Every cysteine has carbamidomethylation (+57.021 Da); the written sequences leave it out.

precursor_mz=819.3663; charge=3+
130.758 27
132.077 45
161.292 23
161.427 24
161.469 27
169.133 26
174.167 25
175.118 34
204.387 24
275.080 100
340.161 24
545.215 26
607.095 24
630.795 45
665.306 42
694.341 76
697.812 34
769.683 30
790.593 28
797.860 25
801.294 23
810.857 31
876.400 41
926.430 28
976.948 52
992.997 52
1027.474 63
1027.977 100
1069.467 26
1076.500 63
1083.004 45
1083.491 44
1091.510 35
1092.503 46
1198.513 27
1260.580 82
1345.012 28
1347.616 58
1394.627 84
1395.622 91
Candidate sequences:
1. NCQTTTGNGKPVECSQPESSFK - 90%
Modified residues: only the fixed ones
Chemical formula: C99H158N30O39S2
Calculated monoisotopic mass: 2455.0744 Da
Intensity explained: 44%
Backbone bonds with an ion: 8 of 21
Source protein: D(1A) dopamine receptor (DRD1, P21728)
Location: 240-261
Taxon: Homo sapiens
Order taken from the database: N1-C2, T6-K10, P11-V12, C14-Q16, P17-K22
Marked peaks: b_2+ = 275.080, y_6+ = 694.341, y_12++ = 697.812, y_17++ = 926.430, y_18++ = 976.948, y_19++ = 1027.474, y_19++ isotope = 1027.977, y_9+ = 1069.467, y_20-NH3++ = 1083.004, y_20++ = 1091.510, y_10+ = 1198.513, y_12+ = 1394.627, y_12+ isotope = 1395.622

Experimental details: The sample derives from Homo sapiens. The sample: strain: U2OS; material: cells; genotype: overexpression of TMEM55B-GFP; extract: GFP immunoprecipitation, gel bands. The peptides result from digestion with trypsin. Instrument: Orbitrap Fusion Lumos (fragmentation by HCD).